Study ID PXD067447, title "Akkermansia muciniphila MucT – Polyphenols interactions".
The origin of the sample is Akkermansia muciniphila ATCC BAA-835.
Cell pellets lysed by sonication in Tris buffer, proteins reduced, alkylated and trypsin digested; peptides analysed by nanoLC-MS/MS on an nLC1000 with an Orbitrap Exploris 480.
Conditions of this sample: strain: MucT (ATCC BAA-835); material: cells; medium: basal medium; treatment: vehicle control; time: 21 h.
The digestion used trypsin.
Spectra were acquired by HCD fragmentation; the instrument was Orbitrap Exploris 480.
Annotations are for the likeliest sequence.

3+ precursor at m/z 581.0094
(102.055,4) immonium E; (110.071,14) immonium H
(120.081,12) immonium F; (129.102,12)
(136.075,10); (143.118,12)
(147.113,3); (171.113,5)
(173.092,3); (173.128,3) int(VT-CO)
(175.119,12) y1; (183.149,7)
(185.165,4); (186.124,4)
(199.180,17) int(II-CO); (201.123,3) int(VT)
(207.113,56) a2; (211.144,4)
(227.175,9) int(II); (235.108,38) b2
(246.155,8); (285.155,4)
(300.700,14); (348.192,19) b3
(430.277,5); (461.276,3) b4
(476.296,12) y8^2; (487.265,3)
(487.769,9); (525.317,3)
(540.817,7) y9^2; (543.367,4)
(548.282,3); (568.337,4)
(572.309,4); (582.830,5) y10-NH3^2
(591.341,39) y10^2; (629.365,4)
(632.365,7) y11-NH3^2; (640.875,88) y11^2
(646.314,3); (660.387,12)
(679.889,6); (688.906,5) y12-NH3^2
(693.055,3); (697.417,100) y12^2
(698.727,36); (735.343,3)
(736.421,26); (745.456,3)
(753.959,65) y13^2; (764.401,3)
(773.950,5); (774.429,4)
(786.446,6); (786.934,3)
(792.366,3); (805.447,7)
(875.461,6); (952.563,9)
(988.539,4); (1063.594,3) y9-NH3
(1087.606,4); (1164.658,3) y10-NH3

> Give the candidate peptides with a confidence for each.
SFIIVTESGILHRLR (confidence 99%)
Looks chimeric with: AVNVTGIVLTKLDGDAR (3+), giving 171.113 (b2); 246.155 (y2); 285.155 (b3); 646.314 (y6); 875.461 (y8); 988.539 (y9); 1087.606 (y10)